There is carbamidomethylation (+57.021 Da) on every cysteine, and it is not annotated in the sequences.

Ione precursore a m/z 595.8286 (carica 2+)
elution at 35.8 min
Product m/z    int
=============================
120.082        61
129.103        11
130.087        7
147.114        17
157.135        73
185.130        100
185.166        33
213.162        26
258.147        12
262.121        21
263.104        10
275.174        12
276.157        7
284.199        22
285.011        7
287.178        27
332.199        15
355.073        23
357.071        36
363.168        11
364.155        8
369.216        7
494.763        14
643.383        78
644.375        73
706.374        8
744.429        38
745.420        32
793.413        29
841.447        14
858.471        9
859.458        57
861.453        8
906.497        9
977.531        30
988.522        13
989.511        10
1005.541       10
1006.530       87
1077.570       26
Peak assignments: 147.114 = y1 | 275.174 = y2 | 643.383 = y6 | 744.429 = y7 | 859.458 = y8 | 1006.530 = y9 | 1077.570 = y10 | 185.130 = b2 | 332.199 = b3 | 129.103 = y1-H2O | 130.087 = y1-NH3 | 258.147 = y2-NH3 | 841.447 = y8-H2O | 988.522 = y9-H2O | 989.511 = y9-NH3 | 494.763 = y9-H2O(2+) | 157.135 = a2 | 263.104 = int. FN(deam) | 364.155 = int. FN(deam)T | 369.216 = int. PTAV | 120.082 = imm. F
Peptide: IAFN(deam)TPTAVQK - 0.95; alternatively IAFNTPTAVQ(deam)K - 0.05
Positional isomers that this scan does not fully resolve.
Modified residues: deamidation on N4
Molecular formula: C54H87N13O17
Calculated monoisotopic mass: 1189.6343 Da
Bond coverage: 7 of 10
Organism: Homo sapiens
Observed mass: 1189.643 Da
Stretches of unproven order: P6-V9

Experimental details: The sample was taken from Homo sapiens. Digestion was done with trypsin. These are HCD spectra.